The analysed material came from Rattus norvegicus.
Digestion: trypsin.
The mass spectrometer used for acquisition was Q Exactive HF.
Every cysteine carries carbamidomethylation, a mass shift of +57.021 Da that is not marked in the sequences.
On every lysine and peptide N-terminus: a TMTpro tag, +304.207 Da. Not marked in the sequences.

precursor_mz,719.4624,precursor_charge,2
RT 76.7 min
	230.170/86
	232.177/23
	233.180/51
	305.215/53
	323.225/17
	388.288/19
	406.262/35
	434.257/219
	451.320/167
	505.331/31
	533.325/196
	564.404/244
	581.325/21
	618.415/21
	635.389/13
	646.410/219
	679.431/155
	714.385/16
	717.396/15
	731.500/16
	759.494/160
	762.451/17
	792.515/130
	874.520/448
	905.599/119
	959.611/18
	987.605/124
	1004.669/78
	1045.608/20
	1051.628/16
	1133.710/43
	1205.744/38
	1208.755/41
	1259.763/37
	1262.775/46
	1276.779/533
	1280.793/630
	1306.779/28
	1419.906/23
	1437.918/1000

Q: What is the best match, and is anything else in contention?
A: EVLLDIK - 99%

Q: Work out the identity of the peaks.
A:
cleaved tag 305.215
a1 406.262
b1 434.257
y1 451.320
a2 505.331
b2 533.325
y2 564.404
a3 618.415
b3 646.410
y3 679.431
a4 731.500
b4 759.494
y4 792.515
b5 874.520
y5 905.599
a6 959.611
b6 987.605
y6 1004.669
parent 1437.918

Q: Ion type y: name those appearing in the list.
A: y1, y2, y3, y4, y5 and y6.

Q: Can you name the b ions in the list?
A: b1, b2, b3, b4, b5 and b6.